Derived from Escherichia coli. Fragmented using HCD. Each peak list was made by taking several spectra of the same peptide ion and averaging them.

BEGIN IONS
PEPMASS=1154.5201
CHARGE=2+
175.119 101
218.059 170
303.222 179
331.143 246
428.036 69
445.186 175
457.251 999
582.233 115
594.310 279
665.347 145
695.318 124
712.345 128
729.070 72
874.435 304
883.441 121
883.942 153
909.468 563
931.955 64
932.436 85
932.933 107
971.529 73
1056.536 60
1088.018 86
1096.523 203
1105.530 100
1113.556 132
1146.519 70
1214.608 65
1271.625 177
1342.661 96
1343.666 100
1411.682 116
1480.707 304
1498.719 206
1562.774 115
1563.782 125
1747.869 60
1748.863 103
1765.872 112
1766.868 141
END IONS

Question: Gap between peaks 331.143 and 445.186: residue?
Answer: Gap: 114.043 | Match: asparagine (N) | Residue mass: 114.043

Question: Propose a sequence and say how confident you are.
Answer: C(cam)GINPGLSS(ph)AGTGFPFAHPANR
Assignment confidence: good
Alternatives: C(cam)GINPGLS(ph)SAGTGFPFAHPANR (speculative)
The site of the modification is ambiguous.

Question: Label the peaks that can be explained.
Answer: y1 = 175.119 | y4 = 457.251 | y5 = 594.310 | y6 = 665.347 | y8 = 909.468 | y9 = 1056.536 | y10 = 1113.556 | y11 = 1214.608 | y12 = 1271.625 | y13 = 1342.661 | y18(2+) = 932.436 | b2 = 218.059 | b3 = 331.143 | b4 = 445.186 | b7 = 712.345 | y10-NH3 = 1096.523 | y14-H3PO4 = 1411.682 | y15-H3PO4 = 1498.719 | y18-H3PO4 = 1765.872 | y18-H3PO4(2+) = 883.441 | b6-NH3 = 582.233 | b7-NH3 = 695.318 | parent-H3PO4(2+) = 1105.530 | y18-H3PO4(2+) iso1 = 883.942 | y18(2+) iso1 = 932.933 | y13 iso1 = 1343.666 | y18-H3PO4 iso1 = 1766.868

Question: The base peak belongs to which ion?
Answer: Peak at m/z 457.251, assigned y4: the last 4 residues (PANR), charge 1+.

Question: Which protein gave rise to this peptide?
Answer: G/U mismatch-specific DNA glycosylase (mug, P0A9H1), residues 15 to 36.

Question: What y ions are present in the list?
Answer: y1, y4, y5, y6, y8, y9, y10, y11, y12, y13 and y18.